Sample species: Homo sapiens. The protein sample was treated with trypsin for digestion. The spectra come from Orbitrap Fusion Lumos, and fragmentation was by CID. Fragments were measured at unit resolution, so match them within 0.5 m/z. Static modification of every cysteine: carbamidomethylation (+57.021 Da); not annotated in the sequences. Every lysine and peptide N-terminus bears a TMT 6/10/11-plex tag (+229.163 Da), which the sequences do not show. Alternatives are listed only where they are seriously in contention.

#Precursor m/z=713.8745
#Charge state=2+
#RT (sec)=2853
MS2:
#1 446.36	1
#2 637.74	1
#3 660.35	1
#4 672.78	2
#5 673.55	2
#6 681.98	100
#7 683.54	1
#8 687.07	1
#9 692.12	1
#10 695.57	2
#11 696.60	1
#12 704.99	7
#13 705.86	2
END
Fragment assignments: p-18^2 = 704.99
Putative IDs:
  SEMNVNM(+15.99)K - likely
  SEM(+15.99)NVNMK - unlikely
Protein match: Hepatocyte growth factor receptor (MET, P08581); Location: 33-40; Taxon: Homo sapiens; Measured neutral mass: 1425.734 Da